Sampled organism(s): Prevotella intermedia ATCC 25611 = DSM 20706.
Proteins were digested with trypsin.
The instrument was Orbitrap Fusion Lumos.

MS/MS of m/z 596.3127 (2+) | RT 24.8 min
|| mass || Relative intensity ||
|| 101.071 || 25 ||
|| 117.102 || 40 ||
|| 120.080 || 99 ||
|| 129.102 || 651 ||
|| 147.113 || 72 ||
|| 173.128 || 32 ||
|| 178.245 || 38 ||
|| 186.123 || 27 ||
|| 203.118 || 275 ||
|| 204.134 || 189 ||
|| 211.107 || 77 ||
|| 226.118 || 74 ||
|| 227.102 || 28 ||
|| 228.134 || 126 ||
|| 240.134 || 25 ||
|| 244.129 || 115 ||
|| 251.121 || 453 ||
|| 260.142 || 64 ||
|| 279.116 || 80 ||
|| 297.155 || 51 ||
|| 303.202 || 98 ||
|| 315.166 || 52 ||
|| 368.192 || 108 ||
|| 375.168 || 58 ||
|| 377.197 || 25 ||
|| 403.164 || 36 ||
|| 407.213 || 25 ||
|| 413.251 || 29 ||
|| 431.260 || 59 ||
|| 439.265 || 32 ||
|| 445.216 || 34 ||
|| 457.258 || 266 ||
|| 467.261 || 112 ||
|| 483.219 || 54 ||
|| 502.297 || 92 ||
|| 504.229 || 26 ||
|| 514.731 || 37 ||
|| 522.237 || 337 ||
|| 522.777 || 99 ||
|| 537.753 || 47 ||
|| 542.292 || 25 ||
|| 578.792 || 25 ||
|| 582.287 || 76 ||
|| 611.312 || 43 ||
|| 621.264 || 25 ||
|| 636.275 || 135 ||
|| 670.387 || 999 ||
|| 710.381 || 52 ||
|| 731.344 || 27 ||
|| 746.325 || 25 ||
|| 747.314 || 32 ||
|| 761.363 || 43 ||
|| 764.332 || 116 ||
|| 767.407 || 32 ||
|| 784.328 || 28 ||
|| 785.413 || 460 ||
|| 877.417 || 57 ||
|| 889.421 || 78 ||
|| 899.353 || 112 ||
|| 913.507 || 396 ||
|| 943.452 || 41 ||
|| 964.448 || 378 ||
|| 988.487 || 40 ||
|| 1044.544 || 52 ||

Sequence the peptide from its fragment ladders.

With a charge of 2+, the precursor at m/z 596.3127 amounts to 1190.611 Da as a neutral molecule.

y series | from C-terminus | start H2O + H+ (19.018):
y1 147.113: +128.095 = K
y2 204.134: +57.021 = G
y3 303.202: +99.068 = V
y4 431.260: +128.058 = Q
y5 502.297: +71.037 = A
y7 670.387: +168.090 = tentatively A + P, order unknown
y8 785.413: +115.026 = D
y9 913.507: +128.094 = K
y10 1044.544: +131.037 = M
What remains between the final y ion and the whole peptide (MH+)? 147.07 = F

b series from the N-terminal end, starting value H+ (1.007):
b2 279.116: +278.109 = tentatively D + Y, or F + M, order unknown
b3 407.213: +128.097 = K
b4 522.237: +115.024 = D
b 761.363: +239.126 = an unread stretch
b 889.421: +128.058 = Q
b 988.487: +99.066 = V
Interval from the last b ion to the full peptide (MH+ less H2O): 185.12 = tentatively G + K, order unknown

What the steps support is FMKD<gap 168.090>AQVGK; they leave the rest open.

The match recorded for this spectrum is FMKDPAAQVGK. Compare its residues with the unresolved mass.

PA accounts for the 168.090 gap (calc. 168.090).
Its calculated mass is 1190.612 Da, and the precursor gives 1190.611.

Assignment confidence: 99%
Explained peaks:
y7 670.387
y1-H2O 129.102
y8 785.413
a2 251.121
y9 913.507
b4 522.237
y9 2+ 457.258
y2 204.134
internal-KD 244.129
internal-PAAQV 467.261
internal-PAAQ 368.192
y10 2+ 522.777
imm(F) 120.080
y3 303.202
y5 502.297
b2 279.116
b8 889.421
y1 147.113
internal-MK 260.142
y4 431.260
internal-MKD 375.168
y10 1044.544
b7 761.363
b9 988.487
b8 2+ 445.216
y8-H2O 767.407
y4-H2O 413.251
y2-H2O 186.123
b4-H2O 504.229
imm(Q) 101.071
b3 407.213
internal-PAA 240.134
Another precursor seems to contribute: VQSLQGSDMAR, charge 2, m/z 596.29; its peaks: b2 228.134, b3 315.166, y3 377.197, y6 636.275, y7 764.332, y8 877.417, y9 964.448